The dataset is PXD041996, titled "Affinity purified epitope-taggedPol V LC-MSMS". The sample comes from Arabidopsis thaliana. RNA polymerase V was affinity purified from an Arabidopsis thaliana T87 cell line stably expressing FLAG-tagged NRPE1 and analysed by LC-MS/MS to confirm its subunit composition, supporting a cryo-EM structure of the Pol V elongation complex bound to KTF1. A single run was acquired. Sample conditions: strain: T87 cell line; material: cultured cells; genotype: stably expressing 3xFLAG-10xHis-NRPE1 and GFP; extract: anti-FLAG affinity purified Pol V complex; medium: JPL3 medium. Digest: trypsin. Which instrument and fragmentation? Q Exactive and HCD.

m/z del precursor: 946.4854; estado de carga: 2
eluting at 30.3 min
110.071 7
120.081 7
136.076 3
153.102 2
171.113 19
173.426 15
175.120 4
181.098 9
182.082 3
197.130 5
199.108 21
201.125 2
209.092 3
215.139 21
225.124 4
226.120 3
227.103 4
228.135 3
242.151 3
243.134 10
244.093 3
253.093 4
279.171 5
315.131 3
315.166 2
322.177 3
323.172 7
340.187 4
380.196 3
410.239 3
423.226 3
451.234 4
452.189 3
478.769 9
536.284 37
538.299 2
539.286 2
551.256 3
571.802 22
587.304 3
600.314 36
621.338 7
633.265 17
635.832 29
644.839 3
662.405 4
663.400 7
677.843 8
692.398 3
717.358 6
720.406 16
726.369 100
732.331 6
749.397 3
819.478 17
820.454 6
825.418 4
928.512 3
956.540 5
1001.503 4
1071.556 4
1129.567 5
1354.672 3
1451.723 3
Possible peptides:
* ELPTPPQGAGLVVHDAGAY (0.99)
PTMs: none; Intensity explained: 42%; Cleavages seen: 9 of 18; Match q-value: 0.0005; Cleavage: one end was not made by the enzyme
Fragment assignments: 182.082 y1 +Y, 633.265 y6, 732.331 y7 +V, 1001.503 y10 +GLV, 1129.567 y12 +GA, 1354.672 y14 +PQ, 677.843 y14^2, 1451.723 y15 +P, 726.369 y15^2, 825.418 y17^2 +PT, 243.134 b2 +EL, 340.187 b3 +P, 717.358 y15-18^2, 225.124 b2-18, 322.177 b3-18, 423.226 b4-18, 215.139 a2, 242.151 internal-AGL, 244.093 internal-DAG, 315.131 internal-DAGA, 323.172 internal-PPQ, 380.196 internal-PPQG, 451.234 internal-VVHD, 110.071 imm H, 136.076 imm Y